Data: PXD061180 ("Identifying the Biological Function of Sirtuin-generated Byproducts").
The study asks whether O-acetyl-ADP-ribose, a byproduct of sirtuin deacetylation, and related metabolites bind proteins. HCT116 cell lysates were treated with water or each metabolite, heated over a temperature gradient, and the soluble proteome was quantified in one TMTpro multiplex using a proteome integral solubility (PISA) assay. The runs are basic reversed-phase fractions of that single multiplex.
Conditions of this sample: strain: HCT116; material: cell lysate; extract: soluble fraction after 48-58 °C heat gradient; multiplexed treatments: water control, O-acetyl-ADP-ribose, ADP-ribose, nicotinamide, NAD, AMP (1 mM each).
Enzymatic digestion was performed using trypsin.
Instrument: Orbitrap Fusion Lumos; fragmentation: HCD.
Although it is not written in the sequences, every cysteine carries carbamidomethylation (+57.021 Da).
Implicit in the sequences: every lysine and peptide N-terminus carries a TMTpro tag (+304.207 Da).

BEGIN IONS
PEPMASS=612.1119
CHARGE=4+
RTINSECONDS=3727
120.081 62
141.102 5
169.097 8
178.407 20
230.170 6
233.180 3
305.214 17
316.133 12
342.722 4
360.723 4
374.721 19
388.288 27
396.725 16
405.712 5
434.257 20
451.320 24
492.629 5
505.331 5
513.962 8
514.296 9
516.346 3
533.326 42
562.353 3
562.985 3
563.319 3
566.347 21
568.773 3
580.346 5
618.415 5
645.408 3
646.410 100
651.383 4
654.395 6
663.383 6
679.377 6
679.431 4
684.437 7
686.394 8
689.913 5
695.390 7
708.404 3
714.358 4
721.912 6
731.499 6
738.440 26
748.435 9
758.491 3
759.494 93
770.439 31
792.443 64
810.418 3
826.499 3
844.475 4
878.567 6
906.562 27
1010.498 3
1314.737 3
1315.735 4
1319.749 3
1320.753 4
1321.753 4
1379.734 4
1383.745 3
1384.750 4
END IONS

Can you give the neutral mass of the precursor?
Taking the proton mass 1.00728 off the m/z and then multiplying by 4 gives 2444.418 Da.

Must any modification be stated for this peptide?
Yes, specifically oxidation on M8.

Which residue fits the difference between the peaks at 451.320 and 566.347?
The residue matching the gap of 115.027 is aspartate (D), residue mass 115.027.

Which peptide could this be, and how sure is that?
EVLLFPAM[Oxidation]KPEDK
Posterior probability: 0.99

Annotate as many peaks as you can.
120.081	imm. F
141.102	PA-CO internal
169.097	PA internal
305.214	whole tag
316.133	PAM[Oxidation] internal
396.725	y4++
434.257	b1
451.320	y1
505.331	a2
513.962	y8+++
514.296	y8+++ isotope
533.326	b2
562.985	y9+++
563.319	y9+++ isotope
566.347	y2
580.346	M[Oxidation]K internal
618.415	a3
646.410	b3
651.383	AM[Oxidation]K internal
654.395	y6-CH4SO++
686.394	y6++
689.913	y7-CH4SO++
695.390	y3
721.912	y7++
731.499	a4
738.440	y8-CH4SO++
748.435	PAM[Oxidation]K internal
759.494	b4
770.439	y8++
792.443	y4
878.567	a5
906.562	b5

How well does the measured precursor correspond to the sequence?
Theoretical m/z = 612.1115, thus error = +0.6 ppm.